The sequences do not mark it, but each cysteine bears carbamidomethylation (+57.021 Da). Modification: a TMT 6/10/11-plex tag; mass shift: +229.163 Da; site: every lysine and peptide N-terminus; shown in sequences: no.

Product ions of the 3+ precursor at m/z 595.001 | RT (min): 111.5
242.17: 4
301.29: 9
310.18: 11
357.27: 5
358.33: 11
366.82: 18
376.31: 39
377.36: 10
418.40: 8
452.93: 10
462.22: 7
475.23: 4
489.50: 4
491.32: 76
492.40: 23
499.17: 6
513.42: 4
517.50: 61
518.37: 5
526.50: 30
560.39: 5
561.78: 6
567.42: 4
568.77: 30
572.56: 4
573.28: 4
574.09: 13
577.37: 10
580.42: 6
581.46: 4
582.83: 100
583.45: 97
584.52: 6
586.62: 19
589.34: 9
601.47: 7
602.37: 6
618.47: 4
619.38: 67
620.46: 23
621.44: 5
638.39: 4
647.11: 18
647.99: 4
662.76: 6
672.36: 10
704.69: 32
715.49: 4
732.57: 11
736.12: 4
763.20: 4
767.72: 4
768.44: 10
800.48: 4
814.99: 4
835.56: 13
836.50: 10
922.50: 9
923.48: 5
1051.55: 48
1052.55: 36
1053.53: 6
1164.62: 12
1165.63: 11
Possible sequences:
#1 ISLEYSELQDK (confidence 99%)
Formula: C74[13C]8H133N15[15N]2O26
Calculated monoisotopic mass: 1781.9817 Da
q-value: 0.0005
Protein match: E3 ubiquitin-protein ligase BRE1B (RNF40, O75150)
Protein positions: 254-264
Organism: Homo sapiens
Observed mass: 1781.981 Da
Identified fragments:
242.17: 4 <?>
301.29: 9 <?>
310.18: 11 <y3++>
357.27: 5 <?>
358.33: 11 <y1-H2O+>
366.82: 18 <y4++>
376.31: 39 <y1+>
377.36: 10 <y1+ isotope>
418.40: 8 <b5++>
452.93: 10 <b6-H2O++>
462.22: 7 <?>
475.23: 4 <?>
489.50: 4 <?>
491.32: 76 <y2+>
492.40: 23 <y2+ isotope>
499.17: 6 <?>
513.42: 4 <?>
517.50: 61 <b7-H2O++>
518.37: 5 <?>
526.50: 30 <b7++>
560.39: 5 <?>
561.78: 6 <?>
567.42: 4 <?>
568.77: 30 <?>
572.56: 4 <?>
573.28: 4 <?>
574.09: 13 <b8-H2O++>
577.37: 10 <?>
580.42: 6 <?>
581.46: 4 <?>
582.83: 100 <b8++>
583.45: 97 <?>
584.52: 6 <?>
586.62: 19 <?>
589.34: 9 <p-H2O+++>
601.47: 7 <y3-H2O+>
602.37: 6 <?>
618.47: 4 <?>
619.38: 67 <y3+>
620.46: 23 <y3+ isotope>
621.44: 5 <?>
638.39: 4 <?>
647.11: 18 <b9++>
647.99: 4 <?>
662.76: 6 <?>
672.36: 10 <b4+>
704.69: 32 <b10++>
715.49: 4 <y4-NH3+>
732.57: 11 <y4+>
736.12: 4 <?>
763.20: 4 <?>
767.72: 4 <?>
768.44: 10 <?>
800.48: 4 <?>
814.99: 4 <?>
835.56: 13 <b5+>
836.50: 10 <?>
922.50: 9 <b6+>
923.48: 5 <b6+ isotope>
1051.55: 48 <b7+>
1052.55: 36 <b7+ isotope>
1053.53: 6 <?>
1164.62: 12 <b8+>
1165.63: 11 <?>

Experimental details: Organism(s): Homo sapiens. Cleavage enzyme: trypsin. The instrument was Orbitrap Fusion Lumos, and the fragmentation method was CID. Fragment tolerance: 0.5 m/z.